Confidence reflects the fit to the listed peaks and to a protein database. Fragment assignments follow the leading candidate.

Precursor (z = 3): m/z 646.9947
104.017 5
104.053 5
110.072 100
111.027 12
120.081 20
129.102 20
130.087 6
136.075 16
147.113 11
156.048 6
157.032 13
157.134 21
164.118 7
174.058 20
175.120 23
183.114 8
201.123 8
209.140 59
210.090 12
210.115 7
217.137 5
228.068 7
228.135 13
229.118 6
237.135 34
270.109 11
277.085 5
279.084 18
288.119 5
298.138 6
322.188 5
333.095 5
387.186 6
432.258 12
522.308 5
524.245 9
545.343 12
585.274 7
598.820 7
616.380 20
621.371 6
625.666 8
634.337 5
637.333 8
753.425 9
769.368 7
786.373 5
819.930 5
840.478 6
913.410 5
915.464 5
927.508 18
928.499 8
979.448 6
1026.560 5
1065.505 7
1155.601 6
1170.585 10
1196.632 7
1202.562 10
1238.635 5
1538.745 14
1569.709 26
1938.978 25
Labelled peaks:
104.053 → imm(M)
110.072 → imm(H)
175.120 → y1+
183.114 → internal LS-H2O
201.123 → internal LS
209.140 → a2+
229.118 → internal EV
237.135 → b2+
270.109 → internal DTA-H2O
277.085 → internal M(ox)E
288.119 → internal DTA
322.188 → internal HAL
387.186 → internal VDTA
432.258 → y4+
524.245 → b5+
545.343 → y5+
616.380 → y6+
625.666 → parent-CH4SO+++
637.333 → b6+
840.478 → y8+
913.410 → b8+
927.508 → y9+
1938.978 → parent+
Assignment: HVDTAIM(ox)EVSSHALSLGR
Probability: 99%
Theoretical neutral mass: 1937.9629 Da; Precursor mass error: -0.3 ppm; Explained intensity: 50%; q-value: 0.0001; From protein: UDP-N-acetylmuramoyl-L-alanyl-D-glutamate--2,6-diaminopimelate ligase (murE, Q03523); Taxon: Bacillus subtilis; Residues whose order the peaks leave open: H1-V2, D3-A5, M7-E8, S11-H12, S15-G17

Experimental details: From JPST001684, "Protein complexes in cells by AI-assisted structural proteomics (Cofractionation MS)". Organism of origin: Bacillus subtilis subsp. subtilis str. 168. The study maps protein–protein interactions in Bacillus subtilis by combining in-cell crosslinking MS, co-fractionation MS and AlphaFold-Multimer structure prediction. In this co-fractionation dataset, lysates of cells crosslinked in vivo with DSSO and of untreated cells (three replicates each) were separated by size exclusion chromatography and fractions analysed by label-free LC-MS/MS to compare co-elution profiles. Sample details: strain: 168. Peptides were produced with trypsin as the protease. Acquisition instrument: Q Exactive.